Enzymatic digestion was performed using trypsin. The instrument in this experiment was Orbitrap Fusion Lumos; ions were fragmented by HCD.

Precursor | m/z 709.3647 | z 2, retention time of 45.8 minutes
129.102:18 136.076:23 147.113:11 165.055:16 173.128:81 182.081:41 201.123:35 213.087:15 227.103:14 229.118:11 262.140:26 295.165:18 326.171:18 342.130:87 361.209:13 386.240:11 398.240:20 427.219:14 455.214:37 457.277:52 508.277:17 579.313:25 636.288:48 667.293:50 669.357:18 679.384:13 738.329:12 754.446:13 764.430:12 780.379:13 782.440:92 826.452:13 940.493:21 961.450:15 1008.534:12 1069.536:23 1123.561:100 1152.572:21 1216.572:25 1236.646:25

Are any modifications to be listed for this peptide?
No modification to report.

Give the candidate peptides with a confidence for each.
SKGLAPDLPEDLY (99%)

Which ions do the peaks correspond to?
136.076 → immonium Y
182.081 → y1
201.123 → DL-CO internal
213.087 → PD internal
227.103 → PE internal
229.118 → DL internal
295.165 → y2
326.171 → PDL internal
342.130 → PED internal
386.240 → b4
455.214 → DLPE internal
457.277 → b5
636.288 → y5
667.293 → PDLPED internal
669.357 → b7
754.446 → a8
764.430 → b8-H2O
782.440 → b8
961.450 → y8
1008.534 → b10
1123.561 → b11
1236.646 → b12